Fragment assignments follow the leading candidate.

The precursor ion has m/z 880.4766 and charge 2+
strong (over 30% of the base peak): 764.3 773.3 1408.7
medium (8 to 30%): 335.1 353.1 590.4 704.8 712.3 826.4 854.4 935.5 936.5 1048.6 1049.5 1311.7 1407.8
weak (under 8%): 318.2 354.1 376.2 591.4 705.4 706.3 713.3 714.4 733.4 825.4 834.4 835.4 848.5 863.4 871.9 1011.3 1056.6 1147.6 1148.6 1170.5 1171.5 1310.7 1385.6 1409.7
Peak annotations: y1 (376.2) | y3 (590.4) | y4 (705.4) | y5 (834.4) | y6 (935.5) | y7 (1048.6) | y8 (1147.6) | y9 (1310.7) | y10 (1407.8) | y10 2+ (704.8) | y11 2+ (773.3) | b3 (353.1) | b6 (712.3) | b7 (825.4) | b10 (1170.5) | b3-H2O (335.1) | b3 isotope (354.1) | y3 isotope (591.4)
Best match: SQHPYVLTEDTLK(+229.16)
Certainty: 99%
Other contenders: nothing close
Modified residues: a TMT 6/10/11-plex tag on K13 | Matched intensity: 42% | Bond coverage: 10 of 12 | Protein's organism: Homo sapiens | Precursor neutral mass: 1758.939 Da | Order taken from the database: S1-Q2, T11-L12

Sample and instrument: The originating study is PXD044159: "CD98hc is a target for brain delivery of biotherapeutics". Sample species: Homo sapiens. The sample was digested using trypsin. Run on Orbitrap Fusion, fragmented with CID. Fragment tolerance: 0.5 m/z.